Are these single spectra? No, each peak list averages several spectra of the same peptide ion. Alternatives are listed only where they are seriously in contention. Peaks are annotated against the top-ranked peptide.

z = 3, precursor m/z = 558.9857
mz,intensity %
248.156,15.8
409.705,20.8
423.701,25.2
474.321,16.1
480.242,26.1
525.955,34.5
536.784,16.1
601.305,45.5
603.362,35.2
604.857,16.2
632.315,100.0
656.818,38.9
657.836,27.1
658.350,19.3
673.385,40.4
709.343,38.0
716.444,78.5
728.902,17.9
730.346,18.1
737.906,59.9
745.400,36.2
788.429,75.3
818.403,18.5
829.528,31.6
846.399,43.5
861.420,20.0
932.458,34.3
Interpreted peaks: 248.156 y2 +TK, 474.321 y4 +LI, 603.362 y5 +E, 716.444 y6 +I, 829.528 y7 +I, 604.857 y10^2+ +IEH, 673.385 y11^2+ +H, 737.906 y12^2+ +E, 788.429 y13^2+ +T, 525.955 y13^3+, 709.343 b6, 846.399 b7 +H, 423.701 b7^2+, 480.242 b8^2+ +I, 536.784 b9^2+ +I, 601.305 b10^2+ +E, 728.902 y12-18^2+, 818.403 a7
Peptide call: VTEHIEHIIELITK
Assignment confidence: 99%
Other possibilities: nothing close
Bond coverage: 10 of 13

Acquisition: Species sampled: Zea mays. Spectra were acquired by CID fragmentation.